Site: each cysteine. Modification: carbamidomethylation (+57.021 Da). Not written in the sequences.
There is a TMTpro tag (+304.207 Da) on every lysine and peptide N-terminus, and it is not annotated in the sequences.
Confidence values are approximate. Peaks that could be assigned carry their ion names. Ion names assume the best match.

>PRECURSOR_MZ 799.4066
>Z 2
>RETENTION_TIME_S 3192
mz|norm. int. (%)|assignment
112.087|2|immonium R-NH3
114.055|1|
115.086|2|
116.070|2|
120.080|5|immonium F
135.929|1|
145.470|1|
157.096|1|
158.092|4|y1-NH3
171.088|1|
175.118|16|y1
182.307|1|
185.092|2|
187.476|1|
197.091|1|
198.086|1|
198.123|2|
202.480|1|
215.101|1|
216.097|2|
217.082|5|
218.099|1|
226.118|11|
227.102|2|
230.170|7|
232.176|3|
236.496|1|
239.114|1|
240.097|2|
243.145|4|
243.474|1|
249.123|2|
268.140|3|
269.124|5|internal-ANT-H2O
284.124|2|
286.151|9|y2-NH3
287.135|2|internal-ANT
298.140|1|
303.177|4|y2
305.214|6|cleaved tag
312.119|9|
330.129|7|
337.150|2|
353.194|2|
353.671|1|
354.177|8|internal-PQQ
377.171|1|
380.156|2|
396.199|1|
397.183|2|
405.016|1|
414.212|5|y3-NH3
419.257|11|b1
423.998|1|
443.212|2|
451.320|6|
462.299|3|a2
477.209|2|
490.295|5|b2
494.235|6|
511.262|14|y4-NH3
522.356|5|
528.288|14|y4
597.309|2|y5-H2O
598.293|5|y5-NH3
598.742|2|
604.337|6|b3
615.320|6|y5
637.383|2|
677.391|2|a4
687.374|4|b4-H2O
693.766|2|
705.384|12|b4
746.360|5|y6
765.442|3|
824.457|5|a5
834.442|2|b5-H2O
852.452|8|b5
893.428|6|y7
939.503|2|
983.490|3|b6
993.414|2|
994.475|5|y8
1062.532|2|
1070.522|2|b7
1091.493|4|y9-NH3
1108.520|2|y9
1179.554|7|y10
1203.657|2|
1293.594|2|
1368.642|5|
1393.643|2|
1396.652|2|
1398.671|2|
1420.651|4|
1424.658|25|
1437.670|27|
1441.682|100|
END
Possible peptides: {"NANTFMSPQQR": "99%"}
Mods: only the fixed ones; Chemical formula: C61[13C]7H109N19[15N]2O21S; Monoisotopic mass: 1596.8003 Da; Mass error: -1.0 ppm; Intensity explained: 39%; Source protein: Matrix Gla protein (Mgp, P19788); Protein's organism: Mus musculus; Measured neutral mass: 1596.799 Da; Stretches of unproven order: P8-Q9

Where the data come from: Sample species: Mus musculus. Recorded for this sample: material: chondrocytes; extract: total protein (unenriched); fraction: 04. The peptides come from proteins digested with trypsin. Analysis was carried out on Orbitrap Fusion Lumos.